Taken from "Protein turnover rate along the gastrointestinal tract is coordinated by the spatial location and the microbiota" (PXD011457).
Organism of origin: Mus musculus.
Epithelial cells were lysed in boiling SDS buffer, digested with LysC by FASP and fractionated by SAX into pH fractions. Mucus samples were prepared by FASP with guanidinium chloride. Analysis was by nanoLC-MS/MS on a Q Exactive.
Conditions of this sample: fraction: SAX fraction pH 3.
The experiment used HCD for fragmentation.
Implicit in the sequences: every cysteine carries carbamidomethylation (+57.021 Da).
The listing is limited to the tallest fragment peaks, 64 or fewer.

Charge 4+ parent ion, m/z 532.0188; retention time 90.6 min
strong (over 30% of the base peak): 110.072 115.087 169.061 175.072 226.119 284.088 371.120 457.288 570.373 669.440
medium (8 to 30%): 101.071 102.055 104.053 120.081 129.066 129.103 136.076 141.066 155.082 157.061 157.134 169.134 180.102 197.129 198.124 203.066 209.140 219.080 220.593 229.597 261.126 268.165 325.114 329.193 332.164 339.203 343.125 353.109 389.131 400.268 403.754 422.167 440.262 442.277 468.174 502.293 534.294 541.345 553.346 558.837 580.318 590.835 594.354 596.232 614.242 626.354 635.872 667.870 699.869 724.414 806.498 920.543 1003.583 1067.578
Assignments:
ion	m/z
imm(Q)	101.071
a1	102.055
imm(M)	104.053
imm(H)	110.072
y1-H2O	129.103
int. GP	155.082
b2-H2O	169.061
int. DS-CO	175.072
int. PQ-CO	198.124
int. DS	203.066
int. M[+15.9949]A	219.080
int. PQ	226.119
int. LM[+15.9949]	261.126
int. LGP	268.165
b3-H2O	284.088
int. LM[+15.9949]A	332.164
int. PQL	339.203
b4-H2O	371.120
b4	389.131
y3	400.268
y7 2+	403.754
y4-NH3	440.262
y4	457.288
b5-H2O	468.174
y9-CH4SO 2+	502.293
y9 2+	534.294
y5-NH3	553.346
y10-CH4SO 2+	558.837
y5	570.373
y10 2+	590.835
y11-CH4SO 2+	594.354
b6-H2O	596.232
b6	614.242
y11 2+	626.354
y12-CH4SO 2+	667.870
y6	669.440
y12 2+	699.869
y7	806.498
y8	920.543
y9-CH4SO	1003.583
y9	1067.578
Possible identities:
1. EGDSPQLM[+15.9949]AIM[+15.9949]NHVLGPRK, firm
Modified residues: oxidation on M8 and oxidation on M11; Molecular formula: C89H149N27O29S2; Precursor mass error: +0.2 ppm; Matched intensity: 71%; Backbone bonds with an ion: 12 of 18; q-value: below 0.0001; Taxon: Mus musculus